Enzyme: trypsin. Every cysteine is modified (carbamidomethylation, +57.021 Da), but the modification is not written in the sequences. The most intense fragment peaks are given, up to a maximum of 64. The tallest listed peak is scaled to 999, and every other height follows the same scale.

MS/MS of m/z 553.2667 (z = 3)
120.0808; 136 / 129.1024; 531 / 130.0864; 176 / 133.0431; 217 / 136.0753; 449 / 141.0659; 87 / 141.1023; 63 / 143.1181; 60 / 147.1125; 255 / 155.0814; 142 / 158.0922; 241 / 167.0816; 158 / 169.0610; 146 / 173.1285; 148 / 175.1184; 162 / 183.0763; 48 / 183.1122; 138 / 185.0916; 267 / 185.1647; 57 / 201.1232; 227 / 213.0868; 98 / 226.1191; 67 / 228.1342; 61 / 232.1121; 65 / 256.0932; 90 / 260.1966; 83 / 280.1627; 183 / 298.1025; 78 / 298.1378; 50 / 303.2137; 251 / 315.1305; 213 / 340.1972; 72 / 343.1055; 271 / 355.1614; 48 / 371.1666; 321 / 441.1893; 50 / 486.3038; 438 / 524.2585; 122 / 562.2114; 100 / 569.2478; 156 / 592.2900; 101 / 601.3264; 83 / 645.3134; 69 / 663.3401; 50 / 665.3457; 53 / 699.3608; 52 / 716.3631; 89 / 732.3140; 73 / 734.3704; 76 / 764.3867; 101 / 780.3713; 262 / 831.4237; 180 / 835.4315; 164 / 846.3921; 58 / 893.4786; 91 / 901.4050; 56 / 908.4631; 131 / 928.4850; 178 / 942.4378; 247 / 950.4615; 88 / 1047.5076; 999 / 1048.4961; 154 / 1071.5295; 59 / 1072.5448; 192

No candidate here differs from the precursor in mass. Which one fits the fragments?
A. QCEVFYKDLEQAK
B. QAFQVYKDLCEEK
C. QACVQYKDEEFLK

Answer: C, QACVQYKDEEFLK. A count of matched b and y ions gives 1 for A, 2 for B and 6 for C.

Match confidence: near certain, 99%
Assigned peaks: 120.0808 [imm(F)]; 129.1024 [y1-H2O]; 130.0864 [y1-NH3]; 133.0431 [imm(C(cam))]; 136.0753 [imm(Y)]; 147.1125 [y1]; 183.0763 [b2-NH3]; 260.1966 [y2]; 343.1055 [b3-NH3]; 441.1893 [b4-H2O]; 569.2478 [b5-H2O]; 665.3457 [y5]; 732.3140 [b6-H2O]; 780.3713 [y6]; 908.4631 [y7]; 1071.5295 [y8]
Further peaks fit a co-eluting peptide: NAEPSIPDAYDPNKK (3+, m/z 553.60): 315.1305 [b3]; 486.3038 [y4]; 601.3264 [y5]; 764.3867 [y6]; 1047.5076 [y9]